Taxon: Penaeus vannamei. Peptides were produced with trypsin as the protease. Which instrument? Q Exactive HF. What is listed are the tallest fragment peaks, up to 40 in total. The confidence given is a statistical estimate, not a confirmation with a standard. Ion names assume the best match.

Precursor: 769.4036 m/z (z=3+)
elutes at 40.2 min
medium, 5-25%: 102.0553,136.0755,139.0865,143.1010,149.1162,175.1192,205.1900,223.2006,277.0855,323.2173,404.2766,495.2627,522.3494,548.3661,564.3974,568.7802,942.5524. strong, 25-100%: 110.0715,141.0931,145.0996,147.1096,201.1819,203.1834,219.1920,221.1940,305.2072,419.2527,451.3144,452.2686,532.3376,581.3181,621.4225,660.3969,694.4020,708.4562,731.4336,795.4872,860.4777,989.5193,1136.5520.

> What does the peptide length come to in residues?
It contains 15 residues.

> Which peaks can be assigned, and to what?
451.3144 y1 +K(+304.21); 564.3974 y2 +L; 621.4225 y3 +G; 708.4562 y4 +S; 795.4872 y5 +S; 942.5524 y6 +F; 419.2527 b1 +(+304.21)-N; 532.3376 b2 +I; 660.3969 b3 +Q; 731.4336 b4 +A; 860.4777 b5 +E; 989.5193 b6 +E; 1136.5520 b7 +M(+15.99); 102.0553 Imm-E

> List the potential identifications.
(+304.21)-NIQAEEM(+15.99)VEFSSGLK(+304.21)
Estimated confidence: 99%